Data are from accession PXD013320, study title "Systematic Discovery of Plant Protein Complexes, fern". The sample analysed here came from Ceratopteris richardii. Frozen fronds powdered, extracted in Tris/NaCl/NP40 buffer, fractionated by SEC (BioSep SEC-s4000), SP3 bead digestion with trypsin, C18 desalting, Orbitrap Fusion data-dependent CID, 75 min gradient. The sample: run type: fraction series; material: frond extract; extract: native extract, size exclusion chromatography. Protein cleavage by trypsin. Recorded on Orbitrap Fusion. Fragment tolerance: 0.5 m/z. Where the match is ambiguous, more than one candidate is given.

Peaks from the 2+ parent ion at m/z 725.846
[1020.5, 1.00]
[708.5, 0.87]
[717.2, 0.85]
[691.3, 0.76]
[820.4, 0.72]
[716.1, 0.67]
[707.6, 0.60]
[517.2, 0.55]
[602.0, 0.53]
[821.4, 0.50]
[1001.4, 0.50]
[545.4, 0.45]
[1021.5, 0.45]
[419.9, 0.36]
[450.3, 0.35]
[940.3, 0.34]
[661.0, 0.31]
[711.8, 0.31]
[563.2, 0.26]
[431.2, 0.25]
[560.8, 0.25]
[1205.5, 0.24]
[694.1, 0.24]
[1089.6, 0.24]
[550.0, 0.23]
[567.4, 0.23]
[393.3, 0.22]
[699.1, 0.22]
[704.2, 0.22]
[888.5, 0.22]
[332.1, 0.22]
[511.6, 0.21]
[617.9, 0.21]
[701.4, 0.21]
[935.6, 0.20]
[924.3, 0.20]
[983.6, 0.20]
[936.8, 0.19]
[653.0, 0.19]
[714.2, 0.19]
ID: TDDVSIEQLGM(ox)AR [0.99]
Modified residues: oxidation on M11; Molecular formula: C58H99N17O24S; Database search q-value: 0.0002; Protein: RuBisCO large subunit-binding protein subunit alpha (KP509_10G077900, A0A8T2U0W5)
Interpreted peaks:
- 332.1: b3
- 393.3: y3
- 431.2: b4
- 450.3: y4
- 563.2: y5
- 617.9: y11++
- 691.3: y6
- 717.2: prec-H2O++
- 820.4: y7
- 888.5: b8
- 1001.4: b9
- 1020.5: y9
- 1021.5: y9 iso1
- 1205.5: b11